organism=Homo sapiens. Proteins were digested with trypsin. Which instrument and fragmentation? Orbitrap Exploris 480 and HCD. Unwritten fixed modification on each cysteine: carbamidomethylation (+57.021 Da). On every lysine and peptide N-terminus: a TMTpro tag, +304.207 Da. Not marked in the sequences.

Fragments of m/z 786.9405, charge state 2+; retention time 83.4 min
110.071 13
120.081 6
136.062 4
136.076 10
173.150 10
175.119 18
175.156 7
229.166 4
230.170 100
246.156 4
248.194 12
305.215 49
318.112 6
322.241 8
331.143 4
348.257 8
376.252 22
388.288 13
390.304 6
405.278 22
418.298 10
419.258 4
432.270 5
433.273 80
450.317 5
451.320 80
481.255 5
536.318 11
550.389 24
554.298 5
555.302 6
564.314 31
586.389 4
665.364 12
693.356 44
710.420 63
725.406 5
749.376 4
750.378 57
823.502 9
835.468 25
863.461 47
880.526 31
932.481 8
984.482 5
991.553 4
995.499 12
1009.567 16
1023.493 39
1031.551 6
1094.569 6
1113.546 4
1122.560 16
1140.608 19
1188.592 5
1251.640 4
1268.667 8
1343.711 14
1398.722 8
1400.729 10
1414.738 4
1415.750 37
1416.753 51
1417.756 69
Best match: QMEGICVK
Confidence: 0.99
Close rivals: none
Modifications: only the fixed ones
Formula: C55[13C]14H119N13[15N]4O19S2
Share of listed intensity explained: 57%
Bonds covered: 7 of 7
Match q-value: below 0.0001
Protein's organism: Homo sapiens
Precursor neutral mass: 1571.866 Da
Residues the ladder does not order: none
Assigned peaks:
110.071 13 none
120.081 6 none
136.062 4 none
136.076 10 none
173.150 10 none
175.119 18 none
175.156 7 none
229.166 4 none
230.170 100 none
246.156 4 none
248.194 12 none
305.215 49 whole tag
318.112 6 internal MEG
322.241 8 none
331.143 4 internal GIC
348.257 8 none
376.252 22 none
388.288 13 none
390.304 6 none
405.278 22 a1
418.298 10 none
419.258 4 none
432.270 5 none
433.273 80 b1
450.317 5 none
451.320 80 y1
481.255 5 none
536.318 11 a2
550.389 24 y2
554.298 5 none
555.302 6 none
564.314 31 b2
586.389 4 none
665.364 12 a3
693.356 44 b3
710.420 63 y3
725.406 5 none
749.376 4 none
750.378 57 b4
823.502 9 y4
835.468 25 a5
863.461 47 b5
880.526 31 y5
932.481 8 none
984.482 5 none
991.553 4 y6-H2O
995.499 12 a6
1009.567 16 y6
1023.493 39 b6
1031.551 6 none
1094.569 6 a7
1113.546 4 none
1122.560 16 b7
1140.608 19 y7
1188.592 5 none
1251.640 4 none
1268.667 8 none
1343.711 14 none
1398.722 8 none
1400.729 10 none
1414.738 4 none
1415.750 37 none
1416.753 51 none
1417.756 69 none